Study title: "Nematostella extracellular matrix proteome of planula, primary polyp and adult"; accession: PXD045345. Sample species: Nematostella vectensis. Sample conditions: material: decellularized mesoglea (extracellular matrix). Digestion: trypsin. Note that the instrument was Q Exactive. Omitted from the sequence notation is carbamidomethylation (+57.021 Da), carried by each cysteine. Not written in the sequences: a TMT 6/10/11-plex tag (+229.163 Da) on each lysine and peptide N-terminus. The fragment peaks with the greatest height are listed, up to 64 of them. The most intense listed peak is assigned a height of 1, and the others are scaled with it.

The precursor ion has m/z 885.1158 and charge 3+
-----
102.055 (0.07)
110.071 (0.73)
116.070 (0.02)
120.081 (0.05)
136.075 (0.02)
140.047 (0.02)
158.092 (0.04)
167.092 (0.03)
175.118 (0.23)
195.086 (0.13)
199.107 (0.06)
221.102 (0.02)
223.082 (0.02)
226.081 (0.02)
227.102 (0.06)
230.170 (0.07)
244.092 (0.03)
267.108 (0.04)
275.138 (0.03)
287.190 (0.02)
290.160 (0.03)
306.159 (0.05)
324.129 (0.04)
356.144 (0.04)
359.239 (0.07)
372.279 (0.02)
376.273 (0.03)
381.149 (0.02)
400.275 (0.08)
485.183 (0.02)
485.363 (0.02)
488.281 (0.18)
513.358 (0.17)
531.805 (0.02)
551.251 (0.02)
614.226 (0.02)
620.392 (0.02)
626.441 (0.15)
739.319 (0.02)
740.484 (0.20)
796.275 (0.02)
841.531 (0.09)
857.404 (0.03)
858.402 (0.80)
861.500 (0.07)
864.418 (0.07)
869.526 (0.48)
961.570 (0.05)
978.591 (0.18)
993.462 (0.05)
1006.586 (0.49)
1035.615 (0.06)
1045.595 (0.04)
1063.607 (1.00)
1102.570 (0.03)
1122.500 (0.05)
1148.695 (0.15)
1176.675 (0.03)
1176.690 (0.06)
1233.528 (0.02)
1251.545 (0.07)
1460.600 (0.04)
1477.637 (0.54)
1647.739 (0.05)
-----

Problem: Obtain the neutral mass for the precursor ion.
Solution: Mass (neutral) 2652.326 Da, computed as (m/z − 1.00728) × 3.

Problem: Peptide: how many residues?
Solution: Length: 21 residues.

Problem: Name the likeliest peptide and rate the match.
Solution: GILINEHGIPEEEENFDEAIR
Estimated probability: 99%

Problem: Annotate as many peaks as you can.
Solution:
- 1063.607: b8
- 110.071: imm. H
- 1477.637: y12
- 1006.586: b7
- 869.526: b6
- 175.118: y1
- 740.484: b5
- 488.281: y4
- 978.591: a7
- 513.358: b3
- 626.441: b4
- 1148.695: a9
- 195.086: int(HG)
- 841.531: a6
- 400.275: b2
- 230.170: cleaved tag
- 1251.545: y10
- 864.418: y7
- 359.239: y3
- 102.055: imm. E
- 1035.615: a8
- 227.102: int(PE)
- 199.107: int(PE-CO)
- 1176.690: b9
- 1647.739: y14
- 1122.500: y9
- 120.081: imm. F
- 993.462: y8
- 1045.595: b8-H2O
- 158.092: y1-NH3
- 356.144: int(PEE)
- 324.129: int(EHG)
- 1460.600: y12-NH3
- 267.108: int(EH)
- 167.092: int(HG-CO)
- 244.092: int(NE)
- 485.363: a3
- 381.149: int(NEH)
- 1233.528: y10-H2O
- 226.081: int(NE-H2O)
- 372.279: a2
- 614.226: int(PEEEE)
- 739.319: y12++
- 287.190: b1
- 485.183: int(PEEE)